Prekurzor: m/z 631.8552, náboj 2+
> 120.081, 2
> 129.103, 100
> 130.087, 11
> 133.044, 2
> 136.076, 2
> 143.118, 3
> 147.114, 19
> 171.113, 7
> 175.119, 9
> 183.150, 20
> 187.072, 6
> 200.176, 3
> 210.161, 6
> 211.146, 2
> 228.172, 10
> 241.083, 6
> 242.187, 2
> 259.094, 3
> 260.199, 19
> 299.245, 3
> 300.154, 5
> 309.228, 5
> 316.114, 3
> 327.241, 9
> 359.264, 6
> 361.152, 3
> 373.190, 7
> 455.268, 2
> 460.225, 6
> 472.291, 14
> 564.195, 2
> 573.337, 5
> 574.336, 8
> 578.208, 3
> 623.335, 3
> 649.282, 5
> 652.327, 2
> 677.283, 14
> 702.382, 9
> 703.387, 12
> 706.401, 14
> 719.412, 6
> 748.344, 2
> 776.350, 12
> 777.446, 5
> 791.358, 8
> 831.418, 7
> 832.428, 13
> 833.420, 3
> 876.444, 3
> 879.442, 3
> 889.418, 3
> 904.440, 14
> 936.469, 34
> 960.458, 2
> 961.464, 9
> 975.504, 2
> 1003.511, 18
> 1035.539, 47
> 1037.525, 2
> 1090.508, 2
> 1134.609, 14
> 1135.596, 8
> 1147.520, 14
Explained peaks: 147.114 (y1 +K); 260.199 (y2 +I); 359.264 (y3 +V); 719.412 (y6 +SC(+57.02)L); 879.442 (y7 +C(+57.02)); 936.469 (y8 +G); 1035.539 (y9 +V); 1134.609 (y10 +V); 228.172 (b2 +KV); 327.241 (b3 +V); 791.358 (b7); 904.440 (b8 +L); 1003.511 (b9 +V); 129.103 (y1-H2O); 130.087 (y1-NH3); 242.187 (y2-H2O); 702.382 (y6-NH3); 460.225 (y8-NH3²⁺); 210.161 (b2-H2O); 211.146 (b2-NH3); 309.228 (b3-H2O); 200.176 (a2); 299.245 (a3); 876.444 (a8); 623.335 (parent-NH3²⁺); 373.190 (internal C(+57.02)LV); 133.044 (immonium C(cam))
Best candidate: KVVGC(+57.02)SC(+57.02)LVIK [0.99]
Error: +5.7 ppm
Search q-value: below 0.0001
Protein's organism: Arabidopsis thaliana

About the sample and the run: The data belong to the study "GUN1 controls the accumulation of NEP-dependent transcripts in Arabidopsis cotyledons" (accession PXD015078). Material from Arabidopsis thaliana was analysed. Conditions of this sample: strain: Col-0; genotype: wild type; material: seedlings (cotyledons); treatment: lincomycin; time: 6 days after sowing; extract: soluble protein fraction. The digest was prepared with trypsin. Spectra were acquired on Q Exactive.